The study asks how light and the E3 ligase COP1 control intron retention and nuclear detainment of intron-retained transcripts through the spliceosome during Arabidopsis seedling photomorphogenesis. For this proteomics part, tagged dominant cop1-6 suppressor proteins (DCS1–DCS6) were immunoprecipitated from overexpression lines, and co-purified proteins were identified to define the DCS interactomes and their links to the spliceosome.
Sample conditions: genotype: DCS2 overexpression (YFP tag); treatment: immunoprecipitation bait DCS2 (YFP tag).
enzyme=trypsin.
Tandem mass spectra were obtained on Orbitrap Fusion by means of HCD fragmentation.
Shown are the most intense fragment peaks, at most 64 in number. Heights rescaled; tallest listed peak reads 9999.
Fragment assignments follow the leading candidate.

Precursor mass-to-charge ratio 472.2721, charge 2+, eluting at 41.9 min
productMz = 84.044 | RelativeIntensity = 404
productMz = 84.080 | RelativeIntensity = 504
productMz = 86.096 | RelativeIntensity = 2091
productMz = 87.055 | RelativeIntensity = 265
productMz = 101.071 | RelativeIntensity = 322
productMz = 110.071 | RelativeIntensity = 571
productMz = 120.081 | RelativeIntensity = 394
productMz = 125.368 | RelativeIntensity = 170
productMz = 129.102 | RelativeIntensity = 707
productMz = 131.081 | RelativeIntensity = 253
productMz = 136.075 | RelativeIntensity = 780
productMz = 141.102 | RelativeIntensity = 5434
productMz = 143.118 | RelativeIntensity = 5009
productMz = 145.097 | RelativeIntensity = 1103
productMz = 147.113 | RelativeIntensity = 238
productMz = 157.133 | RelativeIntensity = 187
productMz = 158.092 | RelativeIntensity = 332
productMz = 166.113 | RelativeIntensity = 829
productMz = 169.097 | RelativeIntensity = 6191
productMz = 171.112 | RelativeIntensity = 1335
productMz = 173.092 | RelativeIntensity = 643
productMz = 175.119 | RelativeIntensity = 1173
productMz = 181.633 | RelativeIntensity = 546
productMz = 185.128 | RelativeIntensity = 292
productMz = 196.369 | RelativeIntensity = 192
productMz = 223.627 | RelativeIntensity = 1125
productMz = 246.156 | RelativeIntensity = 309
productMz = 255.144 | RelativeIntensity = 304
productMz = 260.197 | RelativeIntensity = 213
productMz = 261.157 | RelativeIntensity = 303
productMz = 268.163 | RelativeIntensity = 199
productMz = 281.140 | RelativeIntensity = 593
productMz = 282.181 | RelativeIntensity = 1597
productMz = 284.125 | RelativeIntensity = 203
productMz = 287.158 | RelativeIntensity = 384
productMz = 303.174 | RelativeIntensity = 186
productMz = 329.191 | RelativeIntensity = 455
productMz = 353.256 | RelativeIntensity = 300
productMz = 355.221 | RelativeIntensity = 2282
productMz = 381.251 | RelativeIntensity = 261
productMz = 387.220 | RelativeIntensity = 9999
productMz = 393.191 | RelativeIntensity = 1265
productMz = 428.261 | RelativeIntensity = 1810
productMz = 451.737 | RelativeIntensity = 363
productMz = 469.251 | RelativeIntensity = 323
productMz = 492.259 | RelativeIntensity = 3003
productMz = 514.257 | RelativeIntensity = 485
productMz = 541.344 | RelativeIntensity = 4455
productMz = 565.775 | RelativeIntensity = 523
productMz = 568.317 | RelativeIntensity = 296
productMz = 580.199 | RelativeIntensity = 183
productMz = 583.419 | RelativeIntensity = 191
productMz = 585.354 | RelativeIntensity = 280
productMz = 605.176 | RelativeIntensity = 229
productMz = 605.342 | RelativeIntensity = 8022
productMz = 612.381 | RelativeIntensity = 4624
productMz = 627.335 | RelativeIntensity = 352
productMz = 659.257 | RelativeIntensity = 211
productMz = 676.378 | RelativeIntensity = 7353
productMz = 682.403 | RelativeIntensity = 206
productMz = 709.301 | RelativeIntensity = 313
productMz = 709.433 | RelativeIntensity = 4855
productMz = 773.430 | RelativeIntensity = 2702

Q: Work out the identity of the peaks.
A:
mz,ion
86.096,Imm-L/I
141.102,PA-CO internal
143.118,a2
157.133,AL-CO internal
158.092,y1-NH3
169.097,PA internal
171.112,b2
175.119,y1
185.128,AL internal
246.156,y2
268.163,b3
282.181,PAL internal
303.174,y5++
329.191,y3-CH4SO
355.221,y7-CH4SO++
381.251,VPAL internal
387.220,y7++
393.191,y3
428.261,y4-CH4SO
492.259,y4
541.344,y5-CH4SO
605.342,y5
612.381,y6-CH4SO
676.378,y6
709.433,y7-CH4SO
773.430,y7

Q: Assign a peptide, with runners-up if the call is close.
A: AVPALVM[Oxidation]AR, probability 99%

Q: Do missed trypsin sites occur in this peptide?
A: No.

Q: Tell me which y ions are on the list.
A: y1, y2, y3, y4, y5, y6 and y7.

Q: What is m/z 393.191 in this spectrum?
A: It is y3 at m/z 393.191: the last 3 residues (MAR), charge 1+.